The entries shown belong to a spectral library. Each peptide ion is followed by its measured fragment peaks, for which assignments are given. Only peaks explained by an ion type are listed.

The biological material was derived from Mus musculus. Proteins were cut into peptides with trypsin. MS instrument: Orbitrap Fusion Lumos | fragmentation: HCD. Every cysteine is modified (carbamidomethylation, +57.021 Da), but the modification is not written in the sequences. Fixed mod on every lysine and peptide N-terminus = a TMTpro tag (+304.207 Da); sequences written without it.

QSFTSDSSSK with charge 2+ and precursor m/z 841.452
305.215 / 98 cleaved tag
405.280 / 23 a1
433.275 / 100 b1
451.320 / 69 y1
520.307 / 25 b2
538.353 / 29 y2
625.385 / 42 y3
667.375 / 33 b3
712.416 / 98 y4
768.422 / 37 b4
832.450 / 31 prec-H2O++
914.475 / 55 y6
970.483 / 66 b6
1144.543 / 21 b8
1249.620 / 63 y9
How sure: high